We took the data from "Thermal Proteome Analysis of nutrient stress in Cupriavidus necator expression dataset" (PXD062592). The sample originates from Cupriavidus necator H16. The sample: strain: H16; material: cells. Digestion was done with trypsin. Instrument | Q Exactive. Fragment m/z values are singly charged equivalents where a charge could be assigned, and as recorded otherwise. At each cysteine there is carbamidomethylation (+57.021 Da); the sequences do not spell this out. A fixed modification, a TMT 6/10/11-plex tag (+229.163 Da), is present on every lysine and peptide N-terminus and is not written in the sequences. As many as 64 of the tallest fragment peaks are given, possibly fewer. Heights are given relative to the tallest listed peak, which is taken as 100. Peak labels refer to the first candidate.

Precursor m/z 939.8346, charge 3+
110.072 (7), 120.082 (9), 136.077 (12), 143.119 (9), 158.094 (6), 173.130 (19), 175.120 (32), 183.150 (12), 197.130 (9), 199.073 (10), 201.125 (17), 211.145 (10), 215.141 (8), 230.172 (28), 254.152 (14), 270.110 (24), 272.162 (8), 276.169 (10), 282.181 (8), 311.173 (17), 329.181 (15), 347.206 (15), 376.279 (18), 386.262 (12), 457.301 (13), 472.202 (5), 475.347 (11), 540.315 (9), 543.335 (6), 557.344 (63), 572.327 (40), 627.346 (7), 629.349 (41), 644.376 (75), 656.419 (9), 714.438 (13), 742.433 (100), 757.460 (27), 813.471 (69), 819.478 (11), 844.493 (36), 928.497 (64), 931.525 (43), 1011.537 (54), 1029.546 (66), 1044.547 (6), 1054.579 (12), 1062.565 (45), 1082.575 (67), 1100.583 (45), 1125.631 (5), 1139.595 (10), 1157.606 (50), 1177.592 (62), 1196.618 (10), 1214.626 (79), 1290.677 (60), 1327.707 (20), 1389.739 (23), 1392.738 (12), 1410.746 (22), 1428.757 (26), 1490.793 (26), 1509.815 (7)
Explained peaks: 158.094 = y1-NH3; 173.130 = internal TV-CO; 175.120 = y1; 183.150 = internal PI-CO; 197.130 = internal IT-H2O; 201.125 = internal TV; 211.145 = internal PI; 215.141 = internal IT; 230.172 = cleaved tag; 254.152 = internal GIT-H2O; 272.162 = internal GIT; 276.169 = y2; 282.181 = internal PIA; 329.181 = internal GGIT; 347.206 = y3; 386.262 = b2; 457.301 = b3; 540.315 = y5-NH3; 557.344 = y5; 572.327 = b4; 627.346 = y6-NH3; 629.349 = b5; 644.376 = y6; 714.438 = a6; 742.433 = b6; 757.460 = y7; 813.471 = b7; 844.493 = y8; 928.497 = b8; 931.525 = y9; 1011.537 = b9-H2O; 1029.546 = b9; 1044.547 = y10-H2O; 1062.565 = y10; 1082.575 = b10-H2O; 1100.583 = b10; 1139.595 = b11-H2O; 1157.606 = b11; 1177.592 = y11; 1196.618 = b12-H2O; 1214.626 = b12; 1290.677 = y12; 1327.707 = b13; 1389.739 = y13; 1410.746 = b14-H2O; 1428.757 = b14; 1490.793 = y14; 1509.815 = b15-H2O
Rank 1: GVADGLADTAGGITVIDMSSISPIATR
Confidence: almost certain
Could also be: none
Molecular formula: C117[13C]4H206N31[15N]O42S | Theoretical neutral mass: 2816.4793 Da | Bond coverage: 24 of 26 | Protein match: 2-hydroxy-3-oxopropionate reductase (H16_B0941, Q0K2P2) | Residues: 79-105 | Residues whose order the peaks leave open: G1-V2, P23-I24